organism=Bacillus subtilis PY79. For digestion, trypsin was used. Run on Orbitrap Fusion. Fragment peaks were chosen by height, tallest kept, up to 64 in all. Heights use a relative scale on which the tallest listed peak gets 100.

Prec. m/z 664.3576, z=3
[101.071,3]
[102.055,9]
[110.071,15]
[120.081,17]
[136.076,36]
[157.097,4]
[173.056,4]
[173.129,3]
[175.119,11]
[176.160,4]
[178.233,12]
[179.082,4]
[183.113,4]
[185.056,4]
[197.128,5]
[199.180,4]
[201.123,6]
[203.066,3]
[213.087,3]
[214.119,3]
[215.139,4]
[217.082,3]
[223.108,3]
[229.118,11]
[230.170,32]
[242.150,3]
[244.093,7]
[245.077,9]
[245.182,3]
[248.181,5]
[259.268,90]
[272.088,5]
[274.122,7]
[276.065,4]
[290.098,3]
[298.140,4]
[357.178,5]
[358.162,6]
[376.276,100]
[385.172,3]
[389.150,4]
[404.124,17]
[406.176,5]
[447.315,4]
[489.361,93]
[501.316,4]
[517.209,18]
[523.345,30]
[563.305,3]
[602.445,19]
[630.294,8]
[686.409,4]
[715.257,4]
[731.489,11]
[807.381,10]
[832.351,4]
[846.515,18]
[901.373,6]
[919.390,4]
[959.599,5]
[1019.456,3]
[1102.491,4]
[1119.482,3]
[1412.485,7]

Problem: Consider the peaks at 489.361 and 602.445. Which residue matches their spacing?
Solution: Difference 113.084, in line with leucine or isoleucine (L/I) (residue mass 113.084).

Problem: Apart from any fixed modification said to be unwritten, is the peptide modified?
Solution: Reportable modification: yes; carbamidomethylation on C2 and a TMT 6/10/11-plex tag on K15.

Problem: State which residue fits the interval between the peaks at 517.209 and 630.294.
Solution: The two peaks differ by 113.085; this matches leucine or isoleucine (L/I), residue mass 113.084.

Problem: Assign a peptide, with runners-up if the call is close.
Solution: IC[Carbamidomethyl]DQISDSILDEILK[TMT6plex]
P(correct): 0.99

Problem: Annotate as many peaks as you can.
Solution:
376.276 → y1
489.361 → y2
230.170 → intact tag
602.445 → y3
517.209 → b4
846.515 → y5
404.124 → int C[Carbamidomethyl]DQ
731.489 → y4
229.118 → int LD
245.077 → int DE
102.055 → imm. E
630.294 → b5
274.122 → b2
244.093 → int DQ
201.123 → int IS
901.373 → b8-H2O
358.162 → int LDE
357.178 → int DQI
272.088 → int SDS-H2O
959.599 → y6
389.150 → b3
185.056 → int SD-H2O
919.390 → b8
276.065 → int C[Carbamidomethyl]D
832.351 → b7
183.113 → int IS-H2O
245.182 → y2^2+
217.082 → int DE-CO
203.066 → int SD
290.098 → int SDS
173.129 → int IS-CO
242.150 → int QI
101.071 → imm. Q

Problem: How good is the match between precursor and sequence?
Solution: The calculated m/z is 664.3571, so the error is +0.7 ppm.